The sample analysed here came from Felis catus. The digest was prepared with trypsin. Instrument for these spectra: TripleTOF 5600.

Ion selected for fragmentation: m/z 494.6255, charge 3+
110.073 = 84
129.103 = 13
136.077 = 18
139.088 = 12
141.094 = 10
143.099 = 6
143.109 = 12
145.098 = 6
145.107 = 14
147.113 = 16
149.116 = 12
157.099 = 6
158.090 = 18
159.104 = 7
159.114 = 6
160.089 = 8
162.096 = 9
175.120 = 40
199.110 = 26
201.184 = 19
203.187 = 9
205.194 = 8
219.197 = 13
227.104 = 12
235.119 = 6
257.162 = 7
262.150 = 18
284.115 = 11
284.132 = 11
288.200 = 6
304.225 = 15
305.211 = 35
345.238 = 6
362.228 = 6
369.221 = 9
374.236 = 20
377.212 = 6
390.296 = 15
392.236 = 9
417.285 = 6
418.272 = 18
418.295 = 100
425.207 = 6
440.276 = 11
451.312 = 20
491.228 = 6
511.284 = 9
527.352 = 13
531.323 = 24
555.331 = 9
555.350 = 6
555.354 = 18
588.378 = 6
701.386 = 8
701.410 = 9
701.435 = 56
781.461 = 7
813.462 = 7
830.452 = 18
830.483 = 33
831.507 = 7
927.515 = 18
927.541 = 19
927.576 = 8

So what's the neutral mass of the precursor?
1480.855 Da, found by subtracting 1.00728 from the m/z and multiplying the difference by 3.

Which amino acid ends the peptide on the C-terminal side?
Arginine, symbol R.

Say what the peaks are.
ion	m/z
imm H	110.073
y1-NH3	158.090
y1	175.120
internal PE	227.104
internal HP	235.119
y2-NH3	257.162
whole tag	305.211
a1	390.296
b1	418.295
a2	527.352
y5	531.323
b2	555.354
y7	701.435
b4	781.461
y8-NH3	813.462
y8	830.483
y9	927.515

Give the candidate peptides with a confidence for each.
{"(itraq8)-LHPEGLGLSVR": "almost certain, 99%"}

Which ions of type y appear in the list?
y1, y5, y7, y8 and y9.

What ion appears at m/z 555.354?
The peak at m/z 555.354 is assigned to b2, which represents the first 2 residues (LH), charge 1+.

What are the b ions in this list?
b1, b2 and b4.

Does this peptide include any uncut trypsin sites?
Missed sites: 0.